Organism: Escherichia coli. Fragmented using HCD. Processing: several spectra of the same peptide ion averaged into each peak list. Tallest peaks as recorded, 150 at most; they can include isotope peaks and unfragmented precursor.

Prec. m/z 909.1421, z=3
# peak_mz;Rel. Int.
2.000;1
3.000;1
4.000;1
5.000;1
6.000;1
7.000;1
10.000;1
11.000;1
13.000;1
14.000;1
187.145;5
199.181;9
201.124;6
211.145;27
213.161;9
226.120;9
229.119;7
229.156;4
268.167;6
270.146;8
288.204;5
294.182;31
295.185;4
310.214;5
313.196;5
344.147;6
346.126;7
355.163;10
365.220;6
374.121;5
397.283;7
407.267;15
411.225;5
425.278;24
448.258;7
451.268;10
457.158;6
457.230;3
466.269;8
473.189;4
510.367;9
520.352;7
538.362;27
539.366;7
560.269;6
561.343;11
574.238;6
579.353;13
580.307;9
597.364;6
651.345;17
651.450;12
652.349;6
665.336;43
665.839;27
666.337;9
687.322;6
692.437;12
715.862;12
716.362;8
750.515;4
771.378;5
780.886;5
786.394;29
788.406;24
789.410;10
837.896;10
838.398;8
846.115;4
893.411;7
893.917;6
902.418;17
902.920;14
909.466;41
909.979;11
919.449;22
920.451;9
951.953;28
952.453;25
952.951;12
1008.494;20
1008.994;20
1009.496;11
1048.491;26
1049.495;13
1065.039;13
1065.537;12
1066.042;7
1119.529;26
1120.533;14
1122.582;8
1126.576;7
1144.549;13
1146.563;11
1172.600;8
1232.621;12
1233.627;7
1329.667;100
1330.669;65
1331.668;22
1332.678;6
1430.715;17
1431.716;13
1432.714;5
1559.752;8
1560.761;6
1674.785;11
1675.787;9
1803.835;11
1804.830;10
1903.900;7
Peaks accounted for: 1329.67 y11, 1330.67 y11 isotope, 665.34 y11²⁺, 951.95 y16²⁺, 665.84 y11²⁺ isotope, 538.36 internal-PLTLL, 211.15 internal-PL, 1048.49 y8, 1119.53 y9, 952.45 y16²⁺ isotope, 425.28 internal-PLTL, 788.41 y6, 919.45 y7, 1331.67 y11 2nd isotope, 1008.99 y17²⁺ isotope, 1008.49 y17²⁺, 651.35 y5, 1430.72 y12, 902.42 y15²⁺, 902.92 y15²⁺ isotope, 1120.53 y9 isotope, 579.35 b6-H2O, 1431.72 y12 isotope, 1065.04 y18²⁺, 1049.50 y8 isotope, 1065.54 y18²⁺ isotope, 1232.62 y10, 715.86 y12²⁺, 952.95 y16²⁺ 2nd isotope, 651.45 internal-PLTLLI, 692.44 b7-H2O, 1803.84 y15, 1674.79 y14, 1009.50 y17²⁺ 2nd isotope, 1804.83 y15 isotope, 789.41 y6 isotope, 837.90 y14²⁺, 451.27 y3, 213.16 internal-IV, 920.45 y7 isotope, 666.34 y11²⁺ 2nd isotope, 580.31 y4, 1675.79 y14 isotope, 716.36 y12²⁺ isotope, 270.15 b3, 838.40 y14²⁺ isotope, 466.27 b5-H2O, 1559.75 y13, 1066.04 y18²⁺ 2nd isotope, 229.12 internal-VE, 539.37 internal-PLTLL isotope, 1233.63 y10 isotope, 346.13 internal-DET, 893.41 y15-H2O²⁺, 560.27 y9²⁺, 344.15 internal-VED, 893.92 y15-H2O²⁺ isotope, 201.12 internal-VE-CO, 365.22 b4-H2O, 652.35 y5 isotope, 597.36 b6, 1560.76 y13 isotope, 1332.68 y11 3rd isotope, 1432.71 y12 2nd isotope, 374.12 internal-EDE, 411.23 internal-PLAE, 771.38 y6-NH3, 288.20 y2, 473.19 internal-VEDE, 457.23 internal-IVED
Best candidate: TAPLTLLIVEDETPLAEMHAEYIR (confidence 99%)
Elemental formula: C122H197N29O39S
Theoretical neutral mass: 2724.4044 Da
Explained intensity: 77%
Bonds covered: 18 of 23
Protein match: Transcriptional regulatory protein DpiA (dpiA, P0AEF4)
Location: 2-25
Taxon: Escherichia coli